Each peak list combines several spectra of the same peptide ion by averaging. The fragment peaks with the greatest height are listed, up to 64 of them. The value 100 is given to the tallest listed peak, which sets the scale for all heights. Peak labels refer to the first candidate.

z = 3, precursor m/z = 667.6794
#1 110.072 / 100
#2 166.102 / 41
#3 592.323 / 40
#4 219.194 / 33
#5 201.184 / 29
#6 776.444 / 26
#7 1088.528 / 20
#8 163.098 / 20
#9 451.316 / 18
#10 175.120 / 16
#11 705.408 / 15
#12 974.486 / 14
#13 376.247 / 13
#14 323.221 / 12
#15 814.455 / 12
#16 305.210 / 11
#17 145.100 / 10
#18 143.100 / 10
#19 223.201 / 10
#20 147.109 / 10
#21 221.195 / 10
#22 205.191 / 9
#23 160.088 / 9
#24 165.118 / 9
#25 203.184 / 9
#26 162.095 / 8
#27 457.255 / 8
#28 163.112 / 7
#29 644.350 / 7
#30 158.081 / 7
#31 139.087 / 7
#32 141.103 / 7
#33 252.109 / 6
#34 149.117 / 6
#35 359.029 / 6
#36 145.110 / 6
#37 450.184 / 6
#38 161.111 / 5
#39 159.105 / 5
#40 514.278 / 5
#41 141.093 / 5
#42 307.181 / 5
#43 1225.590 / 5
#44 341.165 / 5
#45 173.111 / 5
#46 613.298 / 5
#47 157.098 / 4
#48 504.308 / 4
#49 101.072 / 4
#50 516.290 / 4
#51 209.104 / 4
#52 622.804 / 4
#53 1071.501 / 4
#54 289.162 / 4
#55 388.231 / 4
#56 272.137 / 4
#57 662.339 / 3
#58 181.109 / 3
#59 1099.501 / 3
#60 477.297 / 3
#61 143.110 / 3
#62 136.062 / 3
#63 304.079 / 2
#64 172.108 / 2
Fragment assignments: {"y1 +R": 175.120, "y2 +N": 289.162, "y3 +V": 388.231, "y4 +Q": 516.290, "y5 +Q": 644.350, "y7 +GL": 814.455, "y8 +C(cam)": 974.486, "y9 +N": 1088.528, "y10 +H": 1225.590, "y10++": 613.298, "b1 +(itraq8)-A": 376.247, "b2 +T": 477.297, "b3 +D": 592.323, "b4 +I": 705.408, "b5 +A": 776.444, "b6++ +H": 457.255, "b7++ +N": 514.278, "b9++ +C(cam)G": 622.804, "y2-NH3": 272.137, "y9-NH3": 1071.501, "AH-CO internal": 181.109, "AH internal": 209.104, "HN internal": 252.109, "imm Q": 101.072, "imm H": 110.072, "intact tag": 305.210}
Candidate: (itraq8)-ATDIAHNC(cam)GLQQVNR
Probability correct: 99%
Theoretical neutral mass: 2000.0165 Da
Explained intensity: 49%
Source protein: Phosphoribosylformylglycinamidine synthase (purL, P15254)
Species: Escherichia coli
Residues the ladder does not order: none

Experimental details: Species sampled: Escherichia coli. The experiment used HCD for fragmentation.